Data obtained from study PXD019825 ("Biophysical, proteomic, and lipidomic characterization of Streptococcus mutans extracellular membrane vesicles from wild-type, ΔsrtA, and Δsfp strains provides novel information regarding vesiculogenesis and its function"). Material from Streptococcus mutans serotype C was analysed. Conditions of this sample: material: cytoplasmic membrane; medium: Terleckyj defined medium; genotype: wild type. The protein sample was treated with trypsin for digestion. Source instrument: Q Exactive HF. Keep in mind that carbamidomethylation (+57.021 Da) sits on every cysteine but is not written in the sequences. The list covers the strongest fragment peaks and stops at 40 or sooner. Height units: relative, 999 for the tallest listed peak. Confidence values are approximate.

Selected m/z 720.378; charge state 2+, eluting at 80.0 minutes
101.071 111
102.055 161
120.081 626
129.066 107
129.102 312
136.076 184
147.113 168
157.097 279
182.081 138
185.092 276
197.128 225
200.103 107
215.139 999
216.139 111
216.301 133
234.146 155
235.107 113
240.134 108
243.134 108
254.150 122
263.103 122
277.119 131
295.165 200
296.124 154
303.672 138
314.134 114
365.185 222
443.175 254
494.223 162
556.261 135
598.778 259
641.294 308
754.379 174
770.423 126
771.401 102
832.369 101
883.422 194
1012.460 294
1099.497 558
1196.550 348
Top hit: QKGVDFLAQGTLY (prob. 0.60); alternatively anything else (prob. 0.40)
Annotated peaks:
- a1, 101.07
- imm. F, 120.08
- imm. Y, 136.08
- y1, 182.08
- b2-NH3, 240.13
- y2, 295.17
- b7-H2O, 770.42
- b7-NH3, 771.40